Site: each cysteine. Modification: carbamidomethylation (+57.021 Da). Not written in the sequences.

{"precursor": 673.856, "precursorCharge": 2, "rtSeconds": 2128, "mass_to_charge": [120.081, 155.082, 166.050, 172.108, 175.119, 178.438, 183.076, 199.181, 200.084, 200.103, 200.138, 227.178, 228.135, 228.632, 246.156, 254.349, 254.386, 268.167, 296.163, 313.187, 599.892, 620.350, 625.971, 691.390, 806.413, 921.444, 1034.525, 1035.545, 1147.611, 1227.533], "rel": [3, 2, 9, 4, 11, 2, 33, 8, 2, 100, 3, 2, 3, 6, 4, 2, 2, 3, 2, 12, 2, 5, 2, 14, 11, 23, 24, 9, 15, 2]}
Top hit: AQIIDDAFNLAR
ID confidence: 0.99
Modified residues: none; Chemical formula: C59H95N17O19; Backbone bonds with an ion: 8 of 11
Peaks accounted for:
mz,ion
120.081,immonium F
172.108,a2
175.119,y1
183.076,b2-NH3
200.103,b2
200.138,int. NL-CO
228.135,int. NL
246.156,y2
296.163,b3-NH3
313.187,b3
620.350,y5
691.390,y6
806.413,y7
921.444,y8
1034.525,y9
1147.611,y10

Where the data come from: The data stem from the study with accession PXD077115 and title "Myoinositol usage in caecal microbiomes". Organism of origin: Gallus gallus. Sample details: material: enrichment culture cell pellet from caecal digesta; treatment: 13C-labelled myo-inositol, 1 mM; dose: 1 mM; time: 8 hour incubation; medium: anaerobic minimal medium, 39 °C. Enzyme: trypsin. Acquisition details: instrument Q Exactive HF, fragmentation HCD.